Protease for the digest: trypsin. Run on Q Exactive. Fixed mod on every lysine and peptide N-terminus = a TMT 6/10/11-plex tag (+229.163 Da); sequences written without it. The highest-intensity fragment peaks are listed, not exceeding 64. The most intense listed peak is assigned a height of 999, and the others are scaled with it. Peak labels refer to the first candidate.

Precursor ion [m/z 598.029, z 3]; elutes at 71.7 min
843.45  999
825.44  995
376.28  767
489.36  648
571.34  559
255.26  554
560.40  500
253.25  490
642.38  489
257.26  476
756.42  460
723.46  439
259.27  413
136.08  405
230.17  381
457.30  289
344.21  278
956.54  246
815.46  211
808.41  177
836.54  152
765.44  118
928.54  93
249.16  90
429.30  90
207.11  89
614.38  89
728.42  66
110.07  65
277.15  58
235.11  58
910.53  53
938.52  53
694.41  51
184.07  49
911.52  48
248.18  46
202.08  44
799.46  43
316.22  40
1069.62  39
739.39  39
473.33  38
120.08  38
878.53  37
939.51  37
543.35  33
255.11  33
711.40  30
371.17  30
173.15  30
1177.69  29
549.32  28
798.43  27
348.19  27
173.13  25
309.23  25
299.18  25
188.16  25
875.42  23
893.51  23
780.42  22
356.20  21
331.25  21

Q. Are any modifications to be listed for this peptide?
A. The answer is no.

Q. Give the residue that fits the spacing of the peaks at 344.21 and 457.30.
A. The residue matching the gap of 113.09 is leucine or isoleucine (L/I), residue mass 113.08.

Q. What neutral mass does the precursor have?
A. With 1.00728 as the proton mass, (m/z − 1.00728) × 3 = 1791.065 Da.

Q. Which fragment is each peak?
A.
843.45 b6+
825.44 b6-H2O+
376.28 y1+
489.36 y2+
571.34 b3+
560.40 y3+
642.38 b4+
756.42 b5+
723.46 y4+
136.08 imm. Y
230.17 cleaved tag
457.30 b2+
344.21 b1+
956.54 b7+
815.46 a6+
836.54 y5+
928.54 a7+
249.16 internal IY-CO
429.30 a2+
207.11 internal YA-CO
614.38 a4+
728.42 a5+
277.15 internal IY
235.11 internal YA
938.52 b7-H2O+
184.07 internal NS-H2O
202.08 internal NS
316.22 a1+
1069.62 b8+
739.39 b5-NH3+
939.51 b7-NH3+
543.35 a3+
348.19 internal IYA

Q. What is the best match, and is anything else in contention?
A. NLNANSIIYALK
Confidence: 99%
Competing matches: nothing close

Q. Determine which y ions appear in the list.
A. y1, y2, y3, y4 and y5.

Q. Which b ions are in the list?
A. b1, b2, b3, b4, b5, b6, b7 and b8.